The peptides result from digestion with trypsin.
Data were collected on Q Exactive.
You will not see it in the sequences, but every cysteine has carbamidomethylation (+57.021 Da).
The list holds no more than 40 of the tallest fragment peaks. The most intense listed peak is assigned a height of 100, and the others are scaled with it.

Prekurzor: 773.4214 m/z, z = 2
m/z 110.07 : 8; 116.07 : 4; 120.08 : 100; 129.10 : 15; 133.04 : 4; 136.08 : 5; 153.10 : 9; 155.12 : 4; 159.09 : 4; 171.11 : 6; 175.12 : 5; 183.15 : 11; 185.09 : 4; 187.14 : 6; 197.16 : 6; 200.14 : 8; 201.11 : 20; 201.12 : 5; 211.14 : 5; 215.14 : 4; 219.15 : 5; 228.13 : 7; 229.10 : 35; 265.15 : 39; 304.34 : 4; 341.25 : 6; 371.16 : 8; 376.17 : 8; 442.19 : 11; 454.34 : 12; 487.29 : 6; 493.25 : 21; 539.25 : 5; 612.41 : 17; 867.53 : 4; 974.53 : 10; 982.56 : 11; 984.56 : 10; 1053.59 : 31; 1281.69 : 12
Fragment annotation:
120.08	imm(F)
185.09	internal PS
201.11	internal PM-CO
201.12	internal IS
211.14	b2-NH3
229.10	internal PM
265.15	y2
341.25	b3
371.16	internal PSAD
376.17	internal PMF
442.19	internal PSADA
454.34	b4
493.25	y4
539.25	internal PSADAP
612.41	b6
867.53	b9
982.56	b10
1053.59	b11
1281.69	b13
Plausible peptides:
* KVIISAPSADAPMFV: confident
Mods: none
Chemical formula: C71H116N16O20S
Calculated monoisotopic mass: 1544.8273 Da
Error: +0.6 ppm
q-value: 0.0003
Observed mass: 1544.828 Da